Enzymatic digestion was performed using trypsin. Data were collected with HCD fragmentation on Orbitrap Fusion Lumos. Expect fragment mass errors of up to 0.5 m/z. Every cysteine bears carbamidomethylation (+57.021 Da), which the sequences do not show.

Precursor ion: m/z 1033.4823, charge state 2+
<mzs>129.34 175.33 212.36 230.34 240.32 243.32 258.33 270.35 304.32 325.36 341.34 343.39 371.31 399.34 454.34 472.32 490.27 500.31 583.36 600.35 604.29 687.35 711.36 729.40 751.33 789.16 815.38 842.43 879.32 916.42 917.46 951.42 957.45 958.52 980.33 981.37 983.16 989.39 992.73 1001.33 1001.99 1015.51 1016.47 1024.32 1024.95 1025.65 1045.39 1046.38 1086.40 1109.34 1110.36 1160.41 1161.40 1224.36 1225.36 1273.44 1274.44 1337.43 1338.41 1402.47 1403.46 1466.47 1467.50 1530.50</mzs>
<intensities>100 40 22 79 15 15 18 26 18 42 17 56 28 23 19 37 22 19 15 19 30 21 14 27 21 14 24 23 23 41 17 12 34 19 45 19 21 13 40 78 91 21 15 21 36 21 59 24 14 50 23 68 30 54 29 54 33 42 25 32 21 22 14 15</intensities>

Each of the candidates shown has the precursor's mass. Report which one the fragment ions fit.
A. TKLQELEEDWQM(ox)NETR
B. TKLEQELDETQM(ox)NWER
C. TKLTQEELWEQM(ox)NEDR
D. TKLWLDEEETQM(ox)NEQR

Option B: TKLEQELDETQM(ox)NWER. Count the b and y ions that match: 10 for A, 21 for B, 5 for C and 6 for D.

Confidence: near certain, 99%
Fragment matches: y1 175.33, y2 304.32, y3 490.27, y4 604.29, y5 751.33, y6 879.32, y7 980.33, y8 1109.34, y9 1224.36, y10 1337.43, y11 1466.47, y15^2 983.16, b2 230.34, b3 343.39, b4 472.32, b5 600.35, b6 729.40, b7 842.43, b8 957.45, b9 1086.40, b4-H2O 454.34, b5-NH3 583.36, b6-H2O 711.36, parent-H2O^2 1024.32, b8 13C 958.52, y7 13C 981.37, y8 13C 1110.36, y9 13C 1225.36, y10 13C 1338.41, y11 13C 1467.50